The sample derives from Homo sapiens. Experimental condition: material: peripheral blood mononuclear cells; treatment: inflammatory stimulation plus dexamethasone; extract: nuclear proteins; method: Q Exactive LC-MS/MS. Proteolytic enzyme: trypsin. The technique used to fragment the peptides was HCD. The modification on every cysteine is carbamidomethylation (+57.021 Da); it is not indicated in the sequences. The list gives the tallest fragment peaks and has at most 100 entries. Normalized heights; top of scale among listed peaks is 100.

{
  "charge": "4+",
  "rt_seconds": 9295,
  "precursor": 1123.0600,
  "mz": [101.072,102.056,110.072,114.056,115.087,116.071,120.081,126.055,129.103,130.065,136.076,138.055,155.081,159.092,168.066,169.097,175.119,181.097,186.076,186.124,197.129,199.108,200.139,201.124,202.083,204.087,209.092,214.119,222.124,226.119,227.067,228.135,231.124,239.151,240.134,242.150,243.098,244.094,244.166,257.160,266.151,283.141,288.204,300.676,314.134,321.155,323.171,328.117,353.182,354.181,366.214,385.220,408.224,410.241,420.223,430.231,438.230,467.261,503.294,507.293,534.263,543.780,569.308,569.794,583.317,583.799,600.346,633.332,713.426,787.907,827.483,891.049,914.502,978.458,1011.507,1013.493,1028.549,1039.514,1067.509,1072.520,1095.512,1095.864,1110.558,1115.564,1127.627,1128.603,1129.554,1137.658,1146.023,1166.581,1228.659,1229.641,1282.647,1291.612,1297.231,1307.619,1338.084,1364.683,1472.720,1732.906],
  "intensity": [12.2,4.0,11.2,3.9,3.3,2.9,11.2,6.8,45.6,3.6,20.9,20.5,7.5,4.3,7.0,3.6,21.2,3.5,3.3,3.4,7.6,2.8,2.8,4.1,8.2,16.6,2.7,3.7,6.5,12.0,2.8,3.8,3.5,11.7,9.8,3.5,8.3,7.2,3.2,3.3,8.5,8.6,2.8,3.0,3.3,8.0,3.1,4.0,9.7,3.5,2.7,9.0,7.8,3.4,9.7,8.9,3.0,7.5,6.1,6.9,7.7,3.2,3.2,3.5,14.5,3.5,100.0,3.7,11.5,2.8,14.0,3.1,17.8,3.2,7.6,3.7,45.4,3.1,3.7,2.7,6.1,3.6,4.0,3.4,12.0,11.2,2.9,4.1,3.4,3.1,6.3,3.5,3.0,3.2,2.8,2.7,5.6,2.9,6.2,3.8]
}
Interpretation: QKQVKDNENVVNEYSSELEKHQ[+0.9840]LYIDETVNSNIPTNLR (prob. 30%); else QKQVKDNENVVN[+0.9840]EYSSELEKHQLYIDETVNSNIPTNLR (prob. 25%); else QKQVKDNEN[+0.9840]VVNEYSSELEKHQLYIDETVNSNIPTNLR (prob. 15%); else QKQVKDN[+0.9840]ENVVNEYSSELEKHQLYIDETVNSNIPTNLR (prob. 10%)
Too few site-determining ions to place the modification firmly.
Observed mass: 4488.211 Da
Fragment ions (top candidate): y5 600.35 | y9 1028.55 | y1 175.12 | Y immonium 136.08 | y8 914.50 | y5-NH3 583.32 | y7 827.48 | a1 101.07 | y10 1127.63 | b2-H2O 239.15 | y6 713.43 | H immonium 110.07 | y19++ 1128.60 | b2-NH3 240.13 | b3 385.22 | NS internal 202.08 | b9-NH3++ 534.26 | y9-NH3 1011.51 | b4-NH3 467.26 | NE internal 244.09 | y11 1228.66 | y13 1472.72 | y4 503.29 | TV internal 201.12 | E immonium 102.06 | QV internal 228.14 | NV internal 214.12 | b11-NH3++ 633.33 | b9-NH3 1067.51 | b10-NH3++ 583.80 | PT-H2O internal 181.10 | NV-CO internal 186.12 | b2 257.16 | b10-NH3 1166.58 | y5++ 300.68 | PT internal 199.11 | QV-CO internal 200.14 | y2 288.20